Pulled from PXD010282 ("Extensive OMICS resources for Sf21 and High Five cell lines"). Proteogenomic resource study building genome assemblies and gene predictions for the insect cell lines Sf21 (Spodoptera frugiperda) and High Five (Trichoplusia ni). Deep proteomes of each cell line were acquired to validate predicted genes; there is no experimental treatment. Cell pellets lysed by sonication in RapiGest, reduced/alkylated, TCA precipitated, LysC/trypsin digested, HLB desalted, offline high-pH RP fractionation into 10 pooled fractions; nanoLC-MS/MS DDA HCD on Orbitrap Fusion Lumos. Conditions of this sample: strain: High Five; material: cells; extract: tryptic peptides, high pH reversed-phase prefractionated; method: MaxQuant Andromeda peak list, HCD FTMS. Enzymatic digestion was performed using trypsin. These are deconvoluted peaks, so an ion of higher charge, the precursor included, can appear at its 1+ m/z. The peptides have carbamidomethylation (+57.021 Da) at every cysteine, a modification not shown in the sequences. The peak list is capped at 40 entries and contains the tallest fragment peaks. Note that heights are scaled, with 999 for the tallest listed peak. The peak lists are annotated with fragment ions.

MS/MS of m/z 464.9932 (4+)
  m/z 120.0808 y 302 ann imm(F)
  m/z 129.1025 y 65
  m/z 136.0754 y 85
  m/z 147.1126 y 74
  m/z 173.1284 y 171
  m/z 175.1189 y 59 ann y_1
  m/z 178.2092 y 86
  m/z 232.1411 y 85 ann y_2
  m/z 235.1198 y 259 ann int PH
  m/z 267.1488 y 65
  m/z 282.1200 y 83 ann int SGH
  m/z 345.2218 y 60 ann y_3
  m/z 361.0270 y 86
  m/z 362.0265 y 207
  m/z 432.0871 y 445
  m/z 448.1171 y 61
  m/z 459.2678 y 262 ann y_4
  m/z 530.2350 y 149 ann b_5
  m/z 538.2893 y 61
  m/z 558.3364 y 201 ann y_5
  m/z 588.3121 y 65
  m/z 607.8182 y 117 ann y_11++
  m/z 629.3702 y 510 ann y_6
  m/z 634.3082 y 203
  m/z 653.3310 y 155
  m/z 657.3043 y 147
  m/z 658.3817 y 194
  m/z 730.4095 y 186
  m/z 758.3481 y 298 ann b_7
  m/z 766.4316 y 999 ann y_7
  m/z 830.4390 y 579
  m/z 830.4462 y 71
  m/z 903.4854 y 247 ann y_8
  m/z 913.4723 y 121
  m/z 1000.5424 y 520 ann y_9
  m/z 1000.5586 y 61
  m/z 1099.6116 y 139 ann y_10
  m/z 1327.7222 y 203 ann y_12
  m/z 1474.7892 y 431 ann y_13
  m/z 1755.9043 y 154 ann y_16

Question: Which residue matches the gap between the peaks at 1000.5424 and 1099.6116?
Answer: The gap comes to 99.0692. The residue that fits is valine (V), residue mass 99.0684.

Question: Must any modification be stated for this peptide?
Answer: The answer is no.

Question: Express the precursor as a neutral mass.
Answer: M = (m/z − 1.00728) × 4 = 1855.944 Da.

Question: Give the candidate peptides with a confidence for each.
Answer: TSGHFIDVPHHAVNIGR
Conf.: near certain